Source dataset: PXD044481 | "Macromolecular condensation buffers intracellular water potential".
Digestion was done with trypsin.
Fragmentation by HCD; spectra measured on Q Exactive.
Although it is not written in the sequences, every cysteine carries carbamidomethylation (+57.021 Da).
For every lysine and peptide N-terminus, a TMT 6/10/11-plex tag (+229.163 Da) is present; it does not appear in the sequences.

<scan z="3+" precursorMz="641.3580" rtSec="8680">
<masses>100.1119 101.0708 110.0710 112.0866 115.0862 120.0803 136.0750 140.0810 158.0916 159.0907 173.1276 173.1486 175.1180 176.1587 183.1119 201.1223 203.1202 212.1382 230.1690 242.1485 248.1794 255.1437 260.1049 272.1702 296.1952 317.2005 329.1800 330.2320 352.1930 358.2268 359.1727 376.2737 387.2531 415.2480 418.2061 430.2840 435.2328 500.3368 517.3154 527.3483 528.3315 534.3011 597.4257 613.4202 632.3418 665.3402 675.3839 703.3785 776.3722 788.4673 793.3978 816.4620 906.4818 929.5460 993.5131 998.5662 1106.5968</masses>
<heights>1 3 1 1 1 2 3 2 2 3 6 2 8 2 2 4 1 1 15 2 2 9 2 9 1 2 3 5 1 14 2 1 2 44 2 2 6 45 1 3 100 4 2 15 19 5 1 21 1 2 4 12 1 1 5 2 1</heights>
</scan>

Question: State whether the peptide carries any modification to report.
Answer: None.

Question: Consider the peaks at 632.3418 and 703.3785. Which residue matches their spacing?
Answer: The observed gap, 71.0367, agrees with the residue mass of alanine (A), 71.0371.

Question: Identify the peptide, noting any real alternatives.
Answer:
1) SLSDALISLQMVYPR | 99%

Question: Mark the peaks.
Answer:
Q immonium 101.0708
R-NH3 immonium 112.0866
Y immonium 136.0750
y1-NH3 158.0916
y1 175.1180
intact tag 230.1690
y2-NH3 255.1437
y2 272.1702
b1 317.2005
int. SLQ 329.1800
int. QMV 359.1727
y3-NH3 418.2061
b2 430.2840
y3 435.2328
b3 517.3154
y4 534.3011
b4 632.3418
y5 665.3402
a5 675.3839
b5 703.3785
y6-NH3 776.3722
a6 788.4673
y6 793.3978
b6 816.4620
y7 906.4818
b7 929.5460
y8 993.5131
b8-H2O 998.5662
y9 1106.5968

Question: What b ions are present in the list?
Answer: b1, b2, b3, b4, b5, b6 and b7.

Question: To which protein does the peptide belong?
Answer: Nck-associated protein 1 (Nckap1, P28660), residues 202 to 216.